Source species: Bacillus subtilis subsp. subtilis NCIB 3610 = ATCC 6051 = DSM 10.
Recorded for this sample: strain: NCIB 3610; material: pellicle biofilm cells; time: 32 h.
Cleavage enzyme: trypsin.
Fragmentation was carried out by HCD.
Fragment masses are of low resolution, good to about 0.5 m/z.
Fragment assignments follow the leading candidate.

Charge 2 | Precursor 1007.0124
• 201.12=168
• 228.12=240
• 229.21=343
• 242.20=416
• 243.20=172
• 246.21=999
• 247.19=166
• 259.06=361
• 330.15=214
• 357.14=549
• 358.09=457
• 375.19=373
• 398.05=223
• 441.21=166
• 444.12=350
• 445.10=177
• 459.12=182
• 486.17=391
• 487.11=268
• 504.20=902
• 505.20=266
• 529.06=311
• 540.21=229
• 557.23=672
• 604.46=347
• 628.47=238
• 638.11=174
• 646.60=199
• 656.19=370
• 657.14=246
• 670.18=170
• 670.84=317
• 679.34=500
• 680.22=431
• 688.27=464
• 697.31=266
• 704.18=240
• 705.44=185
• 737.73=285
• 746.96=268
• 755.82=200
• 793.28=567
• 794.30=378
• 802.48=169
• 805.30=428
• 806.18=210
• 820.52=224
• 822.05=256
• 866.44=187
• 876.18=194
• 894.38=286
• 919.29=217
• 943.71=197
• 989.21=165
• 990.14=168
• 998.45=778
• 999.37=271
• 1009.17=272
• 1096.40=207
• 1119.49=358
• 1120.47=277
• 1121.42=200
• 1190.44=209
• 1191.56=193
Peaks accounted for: y2-18 = 228.12; b3 = 242.20; y2 = 246.21; y3 = 375.19; b5 = 486.17; y4 = 504.20; y4 13C = 505.20; b6 = 557.23; b7 = 656.19; y12^2 = 679.34; y6 = 704.18; b8 = 793.28; b8 13C = 794.30; y7 = 805.30; y7 13C = 806.18; y15^2 = 822.05; b9 = 894.38; y10 = 1119.49; y10 13C = 1120.47; b12-18 = 1190.44
Proposed peptide: GAIEDAVHTNSLTTVEEVK
Match confidence: 99%
Mods: none; Formula: C85H141N23O33; Calculated monoisotopic mass: 2012.0062 Da; Matched intensity: 42%; Backbone bonds with an ion: 12 of 18; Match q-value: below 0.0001; Protein match: Assimilatory nitrate reductase electron transfer subunit (nasB, P42433); Position in protein: 422-440; Species: Bacillus subtilis; Residues the ladder does not order: G1-I3, N10-L12, T14-V15, V18-K19